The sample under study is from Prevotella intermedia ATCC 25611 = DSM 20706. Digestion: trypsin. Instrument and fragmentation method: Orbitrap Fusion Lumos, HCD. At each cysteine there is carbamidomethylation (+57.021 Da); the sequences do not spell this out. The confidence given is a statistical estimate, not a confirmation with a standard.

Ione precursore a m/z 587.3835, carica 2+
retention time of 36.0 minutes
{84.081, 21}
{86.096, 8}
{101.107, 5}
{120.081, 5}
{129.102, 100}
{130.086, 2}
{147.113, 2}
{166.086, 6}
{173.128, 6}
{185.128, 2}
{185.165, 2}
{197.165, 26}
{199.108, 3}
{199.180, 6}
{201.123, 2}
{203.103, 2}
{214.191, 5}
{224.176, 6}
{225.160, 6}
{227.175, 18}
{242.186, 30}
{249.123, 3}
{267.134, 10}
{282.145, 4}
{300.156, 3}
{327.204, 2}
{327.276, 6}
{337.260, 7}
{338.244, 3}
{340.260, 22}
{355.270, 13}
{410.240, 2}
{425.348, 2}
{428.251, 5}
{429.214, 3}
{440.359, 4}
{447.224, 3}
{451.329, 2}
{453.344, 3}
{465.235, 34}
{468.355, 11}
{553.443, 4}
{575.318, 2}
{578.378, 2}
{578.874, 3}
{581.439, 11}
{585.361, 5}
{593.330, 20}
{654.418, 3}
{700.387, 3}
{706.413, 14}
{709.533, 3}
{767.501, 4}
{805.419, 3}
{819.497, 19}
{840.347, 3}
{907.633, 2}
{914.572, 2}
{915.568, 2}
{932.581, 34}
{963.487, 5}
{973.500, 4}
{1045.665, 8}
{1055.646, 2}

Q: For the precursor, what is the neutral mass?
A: M = (m/z − 1.00728) × 2 = 1172.752 Da.

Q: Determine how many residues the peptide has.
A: The peptide has 10 residues.

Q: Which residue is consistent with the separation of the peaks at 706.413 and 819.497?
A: Spacing 113.084 -> leucine or isoleucine (L/I), residue mass 113.084.

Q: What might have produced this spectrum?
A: KIILLKPTTF
Certainty: 99%

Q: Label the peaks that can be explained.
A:
- 166.086: y1+ +F
- 267.134: y2+ +T
- 465.235: y4+ +PT
- 593.330: y5+ +K
- 706.413: y6+ +L
- 819.497: y7+ +L
- 932.581: y8+ +I
- 1045.665: y9+ +I
- 242.186: b2+ +KI
- 355.270: b3+ +I
- 468.355: b4+ +L
- 581.439: b5+ +L
- 709.533: b6+ +K
- 907.633: b8+ +PT
- 249.123: y2-H2O+
- 447.224: y4-H2O+
- 575.318: y5-H2O+
- 914.572: y8-H2O+
- 224.176: b2-H2O+
- 225.160: b2-NH3+
- 337.260: b3-H2O+
- 338.244: b3-NH3+
- 451.329: b4-NH3+
- 101.107: a1+
- 214.191: a2+
- 327.276: a3+
- 440.359: a4+
- 553.443: a5+
- 578.378: p-H2O++
- 578.874: p-NH3++
- 199.108: internal PT
- 199.180: internal II-CO
- 203.103: internal TT
- 227.175: internal II
- 282.145: internal PTT-H2O
- 300.156: internal PTT
- 327.204: internal KPT
- 340.260: internal IIL
- 428.251: internal KPTT
- 453.344: internal IILL
- 84.081: imm(K-NH3)
- 86.096: imm(L/I)
- 120.081: imm(F)
- 915.568: y8-H2O+ 13C

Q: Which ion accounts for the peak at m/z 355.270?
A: Peak m/z 355.270 -> b3+: the first 3 residues (KII), charge 1+.